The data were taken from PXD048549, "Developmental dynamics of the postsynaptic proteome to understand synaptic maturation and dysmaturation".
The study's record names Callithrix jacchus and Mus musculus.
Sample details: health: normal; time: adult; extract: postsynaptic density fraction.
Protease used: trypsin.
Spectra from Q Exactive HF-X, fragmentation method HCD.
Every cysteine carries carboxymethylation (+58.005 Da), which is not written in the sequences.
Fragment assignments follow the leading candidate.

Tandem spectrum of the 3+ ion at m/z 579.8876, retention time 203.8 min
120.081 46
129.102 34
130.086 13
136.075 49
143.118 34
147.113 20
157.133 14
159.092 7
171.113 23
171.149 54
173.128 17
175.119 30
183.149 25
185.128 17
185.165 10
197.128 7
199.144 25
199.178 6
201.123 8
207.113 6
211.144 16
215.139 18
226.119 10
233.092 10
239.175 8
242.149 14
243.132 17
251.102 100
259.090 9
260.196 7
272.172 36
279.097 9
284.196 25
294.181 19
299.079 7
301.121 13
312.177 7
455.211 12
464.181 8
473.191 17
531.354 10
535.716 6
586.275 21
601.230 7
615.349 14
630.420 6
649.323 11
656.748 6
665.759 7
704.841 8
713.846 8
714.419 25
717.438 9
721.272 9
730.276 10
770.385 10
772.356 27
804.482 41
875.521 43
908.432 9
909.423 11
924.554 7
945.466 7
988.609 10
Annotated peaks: 136.075 immonium Y, 159.092 immonium W, 175.119 y1, 251.102 a2, 279.097 b2, 312.177 y2, 455.211 y6^2, 473.191 y3, 535.716 y7^2, 586.275 y4, 656.748 y9-H2O^2, 665.759 y9^2, 721.272 y10-H2O^2, 730.276 y10^2, 772.356 y5
Ranking:
1. DYEEMCHWLCHR [0.99]
Modifications: only the fixed ones
Formula: C73H100N20O24S3
Precursor mass error: +1.6 ppm
Matched intensity: 28%
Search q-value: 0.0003
Peptide ends: one end was not made by the enzyme
Order not shown by the fragments: D1-Y2, E4-M5